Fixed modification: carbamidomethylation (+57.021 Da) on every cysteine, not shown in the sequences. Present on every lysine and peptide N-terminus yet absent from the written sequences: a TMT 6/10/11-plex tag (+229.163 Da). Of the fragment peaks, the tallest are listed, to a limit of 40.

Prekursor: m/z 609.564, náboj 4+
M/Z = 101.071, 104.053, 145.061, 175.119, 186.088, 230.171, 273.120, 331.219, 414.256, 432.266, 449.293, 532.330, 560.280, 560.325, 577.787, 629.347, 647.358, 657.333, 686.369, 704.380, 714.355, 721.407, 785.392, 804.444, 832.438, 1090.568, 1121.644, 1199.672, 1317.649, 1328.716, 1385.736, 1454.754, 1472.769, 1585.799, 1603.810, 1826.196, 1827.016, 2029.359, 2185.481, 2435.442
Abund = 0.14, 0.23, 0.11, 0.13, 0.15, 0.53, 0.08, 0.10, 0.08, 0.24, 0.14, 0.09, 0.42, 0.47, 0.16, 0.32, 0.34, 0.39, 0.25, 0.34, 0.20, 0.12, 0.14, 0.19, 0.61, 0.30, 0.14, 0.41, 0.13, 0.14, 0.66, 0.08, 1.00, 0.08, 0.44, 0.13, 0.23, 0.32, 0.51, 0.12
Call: TTQSGQMSGEGKAGPPGGSSR [firm, 99%]
Formula: C93[13C]8H169N29[15N]2O36S | Explained intensity: 78% | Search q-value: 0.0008 | Protein: Cleavage and polyadenylation specificity factor subunit 6 (CPSF6, Q16630)
Assignments: 175.119 = y1 | 560.280 = y6 | 657.333 = y7 | 714.355 = y8 | 785.392 = y9 | 1199.672 = y11 | 1328.716 = y12 | 1385.736 = y13 | 1472.769 = y14 | 1603.810 = y15 | 331.219 = b1 | 432.266 = b2 | 560.325 = b3 | 647.358 = b4 | 704.380 = b5 | 832.438 = b6 | 1454.754 = y14-H2O | 1585.799 = y15-H2O | 414.256 = b2-H2O | 629.347 = b4-H2O | 686.369 = b5-H2O | 532.330 = a3 | 804.444 = a6 | 145.061 = int(SG) | 186.088 = int(GQ) | 273.120 = int(QSG) | 101.071 = immonium Q | 104.053 = immonium M | 230.171 = cleaved tag

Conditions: Derived from Homo sapiens. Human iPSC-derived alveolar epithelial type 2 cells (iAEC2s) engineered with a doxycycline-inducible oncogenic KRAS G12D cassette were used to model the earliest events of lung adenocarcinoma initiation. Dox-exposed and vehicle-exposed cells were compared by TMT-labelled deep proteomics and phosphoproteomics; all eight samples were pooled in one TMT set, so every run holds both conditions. Experimental condition: strain: iPSC line with NKX2-1 GFP and SFTPC tdTomato reporters; material: iPSC-derived alveolar epithelial type 2 cells; genotype: doxycycline-inducible KRAS G12D in AAVS1; extract: whole proteome; tmt mix: doxycycline vs vehicle. Digestion protease: trypsin. The spectra were recorded on Q Exactive HF-X. The peak lists were processed by MaxQuant, which moves fragments of known charge to their 1+ m/z.